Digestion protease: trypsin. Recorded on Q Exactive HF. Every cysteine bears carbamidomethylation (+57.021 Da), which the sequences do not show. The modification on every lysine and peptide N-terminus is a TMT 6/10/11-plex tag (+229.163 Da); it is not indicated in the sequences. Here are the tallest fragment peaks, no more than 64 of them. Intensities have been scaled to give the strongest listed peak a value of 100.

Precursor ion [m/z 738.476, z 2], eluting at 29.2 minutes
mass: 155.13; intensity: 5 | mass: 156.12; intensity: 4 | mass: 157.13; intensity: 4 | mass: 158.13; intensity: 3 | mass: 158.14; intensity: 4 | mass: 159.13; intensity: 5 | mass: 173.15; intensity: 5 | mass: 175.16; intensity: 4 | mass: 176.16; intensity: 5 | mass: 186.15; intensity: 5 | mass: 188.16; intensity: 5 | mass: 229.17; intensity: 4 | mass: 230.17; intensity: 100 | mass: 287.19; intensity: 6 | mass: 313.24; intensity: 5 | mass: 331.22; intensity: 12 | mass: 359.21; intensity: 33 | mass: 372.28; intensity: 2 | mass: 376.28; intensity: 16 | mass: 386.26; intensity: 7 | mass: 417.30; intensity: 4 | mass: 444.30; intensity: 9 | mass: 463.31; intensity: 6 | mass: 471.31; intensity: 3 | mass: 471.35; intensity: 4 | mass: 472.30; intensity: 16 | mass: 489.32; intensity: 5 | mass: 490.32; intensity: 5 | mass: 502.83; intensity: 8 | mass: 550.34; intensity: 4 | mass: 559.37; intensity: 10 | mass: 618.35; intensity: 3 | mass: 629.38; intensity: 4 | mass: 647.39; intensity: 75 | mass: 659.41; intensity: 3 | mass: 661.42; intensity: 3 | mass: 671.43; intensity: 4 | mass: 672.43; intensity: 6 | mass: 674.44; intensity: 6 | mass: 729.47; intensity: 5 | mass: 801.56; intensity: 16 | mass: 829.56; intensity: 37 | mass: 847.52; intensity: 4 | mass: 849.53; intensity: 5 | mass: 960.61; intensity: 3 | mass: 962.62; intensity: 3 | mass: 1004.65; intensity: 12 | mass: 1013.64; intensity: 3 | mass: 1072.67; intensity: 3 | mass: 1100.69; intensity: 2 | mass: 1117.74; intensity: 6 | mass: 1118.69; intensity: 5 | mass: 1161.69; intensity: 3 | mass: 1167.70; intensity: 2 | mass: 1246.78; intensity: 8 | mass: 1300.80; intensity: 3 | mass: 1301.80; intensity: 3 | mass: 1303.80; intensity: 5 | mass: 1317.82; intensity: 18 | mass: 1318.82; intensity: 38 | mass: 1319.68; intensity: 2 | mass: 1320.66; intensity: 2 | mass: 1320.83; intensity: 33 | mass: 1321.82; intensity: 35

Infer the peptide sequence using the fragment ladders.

The precursor ion at m/z 738.476 carries charge 2+, so its neutral mass is 1474.937 Da.

y ions read from the C-terminal end; the starting point is water plus a proton (19.018):
y1 376.28: +357.26 = K(+229.16)
y2 463.31: +87.03 = S
y3 550.34: +87.03 = S
y4 647.39: +97.05 = P
y5 1004.65: +357.26 = K(+229.16)
y6 1117.74: +113.09 = L/I
From the last y ion up to MH+: 358.20 = E with the terminal +229.16

Reading the b ions from the N-terminus, with a proton (1.007) as the start:
b1 359.21: +358.20 = E with the terminal +229.16
b2 472.30: +113.09 = L/I
b3 829.56: +357.26 = K(+229.16)
b5 1013.64: +184.08 = a gap that fits P + S (order open)
From the last b ion up to MH+ less water: 444.29 = a gap that fits K(+229.16) + S (order open)

The peptide assignment is EIKPSSK, for which the calculated mass is 1474.933 Da. The ladders do not distinguish L from I.

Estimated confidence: 95%
Identified fragments:
  376.28 y1 +K
  463.31 y2 +S
  550.34 y3 +S
  647.39 y4 +P
  1004.65 y5 +K
  502.83 y5^2
  1117.74 y6 +I
  559.37 y6^2
  359.21 b1 +E
  472.30 b2 +I
  829.56 b3 +K
  1013.64 b5 +PS
  629.38 y4-H2O
  331.22 a1
  444.30 a2
  801.56 a3
  729.47 prec-H2O^2
  471.35 IK internal
  230.17 cleaved tag